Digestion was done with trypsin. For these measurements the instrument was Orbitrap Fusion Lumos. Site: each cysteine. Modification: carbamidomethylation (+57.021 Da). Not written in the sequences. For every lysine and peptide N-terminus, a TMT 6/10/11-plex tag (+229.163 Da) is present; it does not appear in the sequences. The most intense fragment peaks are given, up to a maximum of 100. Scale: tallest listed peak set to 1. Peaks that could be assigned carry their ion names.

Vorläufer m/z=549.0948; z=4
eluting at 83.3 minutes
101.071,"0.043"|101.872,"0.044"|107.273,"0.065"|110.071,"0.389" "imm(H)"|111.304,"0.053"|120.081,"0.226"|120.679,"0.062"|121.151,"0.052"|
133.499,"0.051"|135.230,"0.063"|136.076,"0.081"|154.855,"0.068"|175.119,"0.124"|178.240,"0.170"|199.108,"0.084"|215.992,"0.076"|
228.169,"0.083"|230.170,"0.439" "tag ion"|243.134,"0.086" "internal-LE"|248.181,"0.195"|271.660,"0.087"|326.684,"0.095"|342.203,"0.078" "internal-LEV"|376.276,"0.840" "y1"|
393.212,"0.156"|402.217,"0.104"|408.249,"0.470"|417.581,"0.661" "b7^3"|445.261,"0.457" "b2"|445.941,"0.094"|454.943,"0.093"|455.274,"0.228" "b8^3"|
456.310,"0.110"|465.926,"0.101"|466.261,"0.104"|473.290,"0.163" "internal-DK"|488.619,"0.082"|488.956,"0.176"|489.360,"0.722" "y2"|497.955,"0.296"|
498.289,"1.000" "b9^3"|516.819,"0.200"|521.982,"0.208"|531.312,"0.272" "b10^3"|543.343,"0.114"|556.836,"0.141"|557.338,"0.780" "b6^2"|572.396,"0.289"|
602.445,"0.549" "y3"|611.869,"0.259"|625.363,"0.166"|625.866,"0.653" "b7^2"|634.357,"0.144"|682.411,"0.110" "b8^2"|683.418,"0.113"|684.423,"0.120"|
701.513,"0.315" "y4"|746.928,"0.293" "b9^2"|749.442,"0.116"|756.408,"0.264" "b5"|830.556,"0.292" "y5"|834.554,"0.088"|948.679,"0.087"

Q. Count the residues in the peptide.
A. Its length is 13 residues.

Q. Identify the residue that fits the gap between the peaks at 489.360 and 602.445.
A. Subtraction gives 113.085, which matches the residue mass of leucine or isoleucine (L/I) (113.084).

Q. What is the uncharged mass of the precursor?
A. Subtract 1.00728 from the m/z and multiply the result by 4: 2192.350 Da.

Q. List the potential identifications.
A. TNPVDKHLEVLIK (0.99)